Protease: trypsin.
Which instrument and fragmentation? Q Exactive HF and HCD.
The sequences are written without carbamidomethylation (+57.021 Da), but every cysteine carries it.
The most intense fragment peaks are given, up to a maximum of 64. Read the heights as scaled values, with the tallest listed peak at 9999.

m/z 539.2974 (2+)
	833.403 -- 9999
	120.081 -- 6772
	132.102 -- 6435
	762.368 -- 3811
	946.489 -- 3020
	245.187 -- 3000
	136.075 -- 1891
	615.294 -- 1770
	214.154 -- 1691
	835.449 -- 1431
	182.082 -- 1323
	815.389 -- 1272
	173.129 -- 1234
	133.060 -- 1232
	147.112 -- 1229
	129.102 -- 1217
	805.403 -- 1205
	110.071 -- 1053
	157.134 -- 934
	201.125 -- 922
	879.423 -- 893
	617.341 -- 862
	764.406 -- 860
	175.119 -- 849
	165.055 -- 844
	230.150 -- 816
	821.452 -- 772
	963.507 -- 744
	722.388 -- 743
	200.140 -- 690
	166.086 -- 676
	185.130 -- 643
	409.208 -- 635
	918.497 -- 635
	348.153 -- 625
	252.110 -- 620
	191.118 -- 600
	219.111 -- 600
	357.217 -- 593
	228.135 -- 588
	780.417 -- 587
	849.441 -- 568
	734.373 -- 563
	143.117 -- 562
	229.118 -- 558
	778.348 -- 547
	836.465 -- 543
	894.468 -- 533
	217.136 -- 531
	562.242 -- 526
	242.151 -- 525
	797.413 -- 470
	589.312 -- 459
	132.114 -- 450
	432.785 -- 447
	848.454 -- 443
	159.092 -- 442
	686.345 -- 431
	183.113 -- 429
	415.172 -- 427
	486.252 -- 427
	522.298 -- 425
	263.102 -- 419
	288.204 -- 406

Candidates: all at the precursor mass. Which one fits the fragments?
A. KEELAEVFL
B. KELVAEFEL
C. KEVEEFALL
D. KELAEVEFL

C

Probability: 0.99
Labelled peaks:
120.081	immonium F
132.102	y1
157.134	int. AL-CO
185.130	int. AL
191.118	int. FA-CO
201.125	int. EV-CO
219.111	int. FA
229.118	int. EV
230.150	a2
245.187	y2
348.153	int. EFA
357.217	b3
486.252	b4
615.294	b5
734.373	a6
762.368	b6
805.403	a7
815.389	b7-H2O
833.403	b7
918.497	a8
946.489	b8